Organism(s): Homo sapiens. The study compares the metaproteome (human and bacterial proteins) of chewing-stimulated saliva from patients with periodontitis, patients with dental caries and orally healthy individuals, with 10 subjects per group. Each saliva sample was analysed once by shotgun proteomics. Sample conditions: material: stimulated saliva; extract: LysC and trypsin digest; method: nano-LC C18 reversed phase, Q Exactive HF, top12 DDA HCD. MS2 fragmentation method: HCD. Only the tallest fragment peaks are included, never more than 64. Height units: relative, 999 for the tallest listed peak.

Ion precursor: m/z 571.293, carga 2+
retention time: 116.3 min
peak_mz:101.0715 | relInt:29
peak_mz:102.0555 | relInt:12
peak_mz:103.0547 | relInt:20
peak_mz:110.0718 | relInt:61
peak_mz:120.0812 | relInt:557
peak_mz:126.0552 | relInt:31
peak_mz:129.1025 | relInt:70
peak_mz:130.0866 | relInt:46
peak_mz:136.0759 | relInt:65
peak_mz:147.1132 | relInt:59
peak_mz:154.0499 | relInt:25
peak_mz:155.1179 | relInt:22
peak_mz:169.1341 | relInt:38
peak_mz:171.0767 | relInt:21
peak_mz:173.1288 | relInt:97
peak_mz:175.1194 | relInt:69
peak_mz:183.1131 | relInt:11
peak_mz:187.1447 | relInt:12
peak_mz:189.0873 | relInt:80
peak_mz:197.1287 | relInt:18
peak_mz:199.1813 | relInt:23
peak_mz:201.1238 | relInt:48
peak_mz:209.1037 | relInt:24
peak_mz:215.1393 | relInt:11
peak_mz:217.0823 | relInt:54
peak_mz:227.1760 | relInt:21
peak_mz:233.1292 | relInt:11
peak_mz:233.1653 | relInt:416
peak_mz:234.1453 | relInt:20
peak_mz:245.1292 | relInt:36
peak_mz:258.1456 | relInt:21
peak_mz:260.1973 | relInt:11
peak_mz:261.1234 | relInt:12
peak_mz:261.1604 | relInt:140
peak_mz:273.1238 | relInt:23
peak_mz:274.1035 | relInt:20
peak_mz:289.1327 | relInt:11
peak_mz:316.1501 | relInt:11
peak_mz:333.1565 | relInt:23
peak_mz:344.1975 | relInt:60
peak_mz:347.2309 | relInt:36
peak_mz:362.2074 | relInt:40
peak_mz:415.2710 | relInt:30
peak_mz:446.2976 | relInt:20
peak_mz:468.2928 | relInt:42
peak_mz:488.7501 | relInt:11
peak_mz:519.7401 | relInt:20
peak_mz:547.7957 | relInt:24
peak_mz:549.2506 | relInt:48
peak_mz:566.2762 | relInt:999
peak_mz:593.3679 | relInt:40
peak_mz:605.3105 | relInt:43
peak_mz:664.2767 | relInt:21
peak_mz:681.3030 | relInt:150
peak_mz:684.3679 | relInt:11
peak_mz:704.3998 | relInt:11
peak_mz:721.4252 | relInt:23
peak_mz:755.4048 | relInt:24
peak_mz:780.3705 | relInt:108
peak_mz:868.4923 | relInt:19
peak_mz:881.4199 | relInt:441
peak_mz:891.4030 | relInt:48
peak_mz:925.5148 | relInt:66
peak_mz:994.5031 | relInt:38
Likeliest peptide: FLTVDPYMR
Confidence: very high, 99%
Alternatives: none
Modifications: none | Backbone bonds with an ion: 6 of 8 | Organism: Homo sapiens | Neutral mass: 1140.571 Da
What each peak is: 175.1194 -> y1; 566.2762 -> y4; 681.3030 -> y5; 780.3705 -> y6; 881.4199 -> y7; 994.5031 -> y8; 261.1604 -> b2; 362.2074 -> b3; 289.1327 -> y2-NH3; 549.2506 -> y4-NH3; 664.2767 -> y5-NH3; 488.7501 -> y8-H2O++; 344.1975 -> b3-H2O; 233.1653 -> a2; 173.1288 -> int TV-CO; 183.1131 -> int TV-H2O; 187.1447 -> int LT-CO; 197.1287 -> int LT-H2O; 201.1238 -> int TV; 215.1393 -> int LT; 233.1292 -> int PY-CO; 261.1234 -> int PY; 316.1501 -> int TVD; 120.0812 -> Imm-F; 136.0759 -> Imm-Y